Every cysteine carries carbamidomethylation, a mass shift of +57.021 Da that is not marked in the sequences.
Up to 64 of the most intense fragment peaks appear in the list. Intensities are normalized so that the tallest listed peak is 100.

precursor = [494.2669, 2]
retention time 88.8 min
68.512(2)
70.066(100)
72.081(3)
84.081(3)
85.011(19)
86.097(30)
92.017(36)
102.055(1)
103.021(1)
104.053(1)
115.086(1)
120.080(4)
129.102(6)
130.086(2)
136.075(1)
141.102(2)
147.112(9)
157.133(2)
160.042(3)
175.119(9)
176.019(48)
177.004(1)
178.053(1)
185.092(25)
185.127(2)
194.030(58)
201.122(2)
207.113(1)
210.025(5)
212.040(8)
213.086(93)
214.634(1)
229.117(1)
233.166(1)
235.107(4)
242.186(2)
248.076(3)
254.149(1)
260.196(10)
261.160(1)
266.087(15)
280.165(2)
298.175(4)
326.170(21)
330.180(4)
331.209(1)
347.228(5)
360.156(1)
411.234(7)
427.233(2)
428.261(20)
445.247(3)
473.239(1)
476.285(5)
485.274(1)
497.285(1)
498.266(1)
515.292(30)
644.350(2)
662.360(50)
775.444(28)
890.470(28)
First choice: PDIFSPGVR
Reliability: very high, 99%
Monoisotopic mass: 986.5185 Da; Precursor error: +0.7 ppm; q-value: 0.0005; Cleavage: one end was not made by the enzyme; Residues the ladder does not order: G7-V8
Identified fragments:
- 70.066: immonium P
- 213.086: b2
- 662.360: y6
- 515.292: y5
- 86.097: immonium L/I
- 775.444: y7
- 890.470: y8
- 185.092: a2
- 326.170: b3
- 428.261: y4
- 175.119: y1
- 411.234: y4-NH3
- 235.107: internal FS
- 298.175: a3
- 120.080: immonium F
- 445.247: a4
- 72.081: immonium V
- 201.122: internal DI-CO
- 644.350: y6-H2O
- 497.285: y5-H2O
- 233.166: internal IF-CO
- 207.113: internal FS-CO
- 473.239: b4
- 498.266: y5-NH3
- 331.209: y3
- 261.160: internal IF
- 254.149: internal PGV
- 214.634: y4 2+
- 229.117: internal DI

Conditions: Organisms in this study: Homo sapiens and Mus musculus. The sample was digested using trypsin. Measurements were performed with Q Exactive as the instrument.